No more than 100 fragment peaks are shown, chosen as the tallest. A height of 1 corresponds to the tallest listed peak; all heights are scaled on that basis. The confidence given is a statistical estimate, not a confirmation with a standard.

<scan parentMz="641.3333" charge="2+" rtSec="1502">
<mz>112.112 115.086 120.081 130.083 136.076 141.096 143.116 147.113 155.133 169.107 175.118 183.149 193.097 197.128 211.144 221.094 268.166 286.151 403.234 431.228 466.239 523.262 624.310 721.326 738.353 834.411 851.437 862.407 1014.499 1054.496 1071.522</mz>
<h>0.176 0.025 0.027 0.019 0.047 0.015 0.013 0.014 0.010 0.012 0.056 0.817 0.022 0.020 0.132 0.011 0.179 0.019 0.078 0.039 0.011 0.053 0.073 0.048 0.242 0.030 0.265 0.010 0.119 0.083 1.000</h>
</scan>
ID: (+26)-AIGYLNTGYQR
Assignment confidence: moderate
Neutral mass: 1280.652 Da
Assignments: Imm-Y (136.076), y1 (175.118), a2 (183.149), int. GY-CO (193.097), b2 (211.144), int. GY (221.094), b3 (268.166), y2-NH3 (286.151), a4 (403.234), b4 (431.228), y3 (466.239), y4 (523.262), y5 (624.310), y6-NH3 (721.326), y6 (738.353), y7-NH3 (834.411), y7 (851.437), y8 (1014.499), y9-NH3 (1054.496), y9 (1071.522)

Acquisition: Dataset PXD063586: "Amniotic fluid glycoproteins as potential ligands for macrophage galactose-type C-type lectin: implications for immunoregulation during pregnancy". Taxon: Homo sapiens. Digestion protease: trypsin. For these measurements the instrument was Orbitrap Exploris 480.